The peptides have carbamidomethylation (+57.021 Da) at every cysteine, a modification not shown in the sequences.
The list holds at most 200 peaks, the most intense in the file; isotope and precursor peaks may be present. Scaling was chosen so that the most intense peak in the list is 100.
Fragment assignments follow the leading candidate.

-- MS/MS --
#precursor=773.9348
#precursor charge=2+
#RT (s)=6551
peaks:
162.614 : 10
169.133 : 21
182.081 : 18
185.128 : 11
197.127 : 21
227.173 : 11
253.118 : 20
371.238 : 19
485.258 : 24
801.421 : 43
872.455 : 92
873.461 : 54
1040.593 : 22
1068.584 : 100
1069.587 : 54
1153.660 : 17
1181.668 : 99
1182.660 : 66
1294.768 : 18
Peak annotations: b10 1068.584, b11 1181.668, b8 872.455, b10 isotope 1069.587, b8 isotope 873.461, b7 801.421, b9++ 485.258, a10 1040.593, int. PV 197.127, int. PV-CO 169.133, y2 253.118, b3 371.238, b12 1294.768, y1 182.081, int. LA 185.128, int. LL 227.173
Matches:
1) RLTPGFEAPVLLAY (firm)
Theoretical neutral mass: 1545.8555 Da | Intensity explained: 87% | Backbone bonds with an ion: 8 of 13 | Observed mass: 1545.855 Da | Cleavage: one end was not made by the enzyme | Stretches of unproven order: R1-T3, P4-E7

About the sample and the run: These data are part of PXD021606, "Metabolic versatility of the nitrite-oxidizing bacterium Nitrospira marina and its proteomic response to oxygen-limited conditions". The specimen is from Nitrospira marina Nb-295. Sample details: strain: Nb-295; material: cells. The proteins were cleaved with trypsin. Source instrument: Q Exactive.